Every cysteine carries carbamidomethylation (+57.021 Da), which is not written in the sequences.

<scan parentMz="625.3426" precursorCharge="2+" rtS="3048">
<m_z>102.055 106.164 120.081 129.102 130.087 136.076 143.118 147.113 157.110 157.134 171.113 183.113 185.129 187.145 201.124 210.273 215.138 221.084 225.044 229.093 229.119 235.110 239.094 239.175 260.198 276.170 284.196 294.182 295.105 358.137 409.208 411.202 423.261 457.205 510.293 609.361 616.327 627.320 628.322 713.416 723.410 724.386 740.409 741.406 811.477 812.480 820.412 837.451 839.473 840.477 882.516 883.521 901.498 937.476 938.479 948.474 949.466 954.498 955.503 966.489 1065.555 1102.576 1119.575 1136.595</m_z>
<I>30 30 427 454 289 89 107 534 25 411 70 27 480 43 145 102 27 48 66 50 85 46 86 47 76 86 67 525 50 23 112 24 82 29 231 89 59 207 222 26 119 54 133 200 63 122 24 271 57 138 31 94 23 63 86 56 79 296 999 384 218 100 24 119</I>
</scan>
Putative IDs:
#1 LAVENNVSYLK - 99%
Mods: none; Elemental formula: C56H92N14O18; Mass error: -0.6 ppm; Intensity explained: 49%; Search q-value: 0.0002; Protein match: Acetyltransferase (CD630_08360, Q18A31); Position in protein: 113-123; Taxon: Clostridioides difficile
Fragment matches: 102.055 imm(E), 129.102 y1-H2O, 130.087 y1-NH3, 136.076 imm(Y), 143.118 internal-AV-CO, 147.113 y1, 157.134 a2, 171.113 internal-AV, 185.129 b2, 201.124 internal-VE-CO, 229.093 internal-NN, 229.119 internal-VE, 260.198 y2, 284.196 b3, 358.137 internal-ENN, 423.261 y3, 457.205 internal-VENN, 510.293 y4, 609.361 y5, 723.410 y6, 837.451 y7, 948.474 y8-H2O, 949.466 y8-NH3, 966.489 y8, 1065.555 y9, 1119.575 y10-NH3, 1136.595 y10

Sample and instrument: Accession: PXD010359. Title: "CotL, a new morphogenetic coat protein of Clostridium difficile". Sample: Clostridioides difficile 630. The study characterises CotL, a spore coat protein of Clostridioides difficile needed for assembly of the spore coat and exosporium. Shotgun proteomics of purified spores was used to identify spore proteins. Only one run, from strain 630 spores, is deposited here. The sample: strain: 630; material: spores; extract: total spore proteins, urea 8 M. The proteins had been digested by trypsin. Acquisition details: instrument Q Exactive HF, fragmentation HCD.